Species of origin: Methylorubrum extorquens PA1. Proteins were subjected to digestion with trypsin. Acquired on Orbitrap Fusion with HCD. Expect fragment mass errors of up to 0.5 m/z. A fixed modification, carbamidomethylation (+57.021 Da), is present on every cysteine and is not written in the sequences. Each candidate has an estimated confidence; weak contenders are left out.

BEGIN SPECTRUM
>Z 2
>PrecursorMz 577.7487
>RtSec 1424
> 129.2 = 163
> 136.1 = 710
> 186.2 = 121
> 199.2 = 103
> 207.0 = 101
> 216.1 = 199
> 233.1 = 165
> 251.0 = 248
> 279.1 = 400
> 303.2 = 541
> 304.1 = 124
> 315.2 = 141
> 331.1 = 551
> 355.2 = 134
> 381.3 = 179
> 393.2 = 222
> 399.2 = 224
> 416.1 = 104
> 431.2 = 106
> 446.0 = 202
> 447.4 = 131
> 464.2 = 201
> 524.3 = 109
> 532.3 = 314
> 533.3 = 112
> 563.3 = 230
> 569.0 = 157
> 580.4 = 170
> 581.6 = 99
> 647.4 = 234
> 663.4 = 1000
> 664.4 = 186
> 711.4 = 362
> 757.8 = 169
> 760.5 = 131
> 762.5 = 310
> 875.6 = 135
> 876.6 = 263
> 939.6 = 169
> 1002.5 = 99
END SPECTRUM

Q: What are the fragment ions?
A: [(663.4, "y5"), (303.2, "y2"), (279.1, "b2"), (532.3, "y4"), (762.5, "y6"), (876.6, "y7"), (251.0, "a2"), (393.2, "b3"), (664.4, "y5 isotope"), (569.0, "p-H2O++"), (533.3, "y4 isotope")]

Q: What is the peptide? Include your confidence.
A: YDNVMNDQR 99%

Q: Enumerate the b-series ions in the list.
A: b2 and b3.